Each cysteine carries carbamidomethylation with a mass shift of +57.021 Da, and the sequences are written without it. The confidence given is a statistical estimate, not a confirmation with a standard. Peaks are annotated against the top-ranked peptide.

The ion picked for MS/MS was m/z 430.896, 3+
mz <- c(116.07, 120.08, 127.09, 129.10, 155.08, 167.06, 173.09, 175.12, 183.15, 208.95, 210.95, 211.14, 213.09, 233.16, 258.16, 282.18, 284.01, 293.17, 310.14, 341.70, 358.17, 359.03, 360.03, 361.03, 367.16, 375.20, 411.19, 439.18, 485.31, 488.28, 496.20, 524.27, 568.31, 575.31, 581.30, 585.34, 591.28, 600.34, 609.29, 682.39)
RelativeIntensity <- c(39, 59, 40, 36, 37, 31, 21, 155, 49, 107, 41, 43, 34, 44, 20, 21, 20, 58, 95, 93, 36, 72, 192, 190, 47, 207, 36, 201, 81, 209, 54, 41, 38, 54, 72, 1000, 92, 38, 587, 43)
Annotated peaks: 127.09 = internal GP-CO; 155.08 = internal GP; 175.12 = y1; 183.15 = internal PL-CO; 211.14 = internal PL; 213.09 = internal PD; 282.18 = internal PLA; 293.17 = y5(2+); 310.14 = b3; 341.70 = y6(2+); 358.17 = y3-NH3; 375.20 = y3; 411.19 = a4; 439.18 = b4; 488.28 = y4; 568.31 = y5-NH3; 581.30 = a6; 585.34 = y5; 591.28 = b6-H2O; 609.29 = b6; 682.39 = y6
Peptide call: PPDELGPPLAER, probability 99%
Modified residues: none | Chemical formula: C57H91N15O19 | Monoisotopic mass: 1289.6616 Da | Intensity explained: 73% | Cleavages seen: 7 of 11 | Protein's organism: Homo sapiens | Precursor neutral mass: 1289.666 Da | Residues whose order the peaks leave open: P1-D3, L5-G6, A10-E11

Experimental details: Species of origin: Homo sapiens. Frag. method: HCD.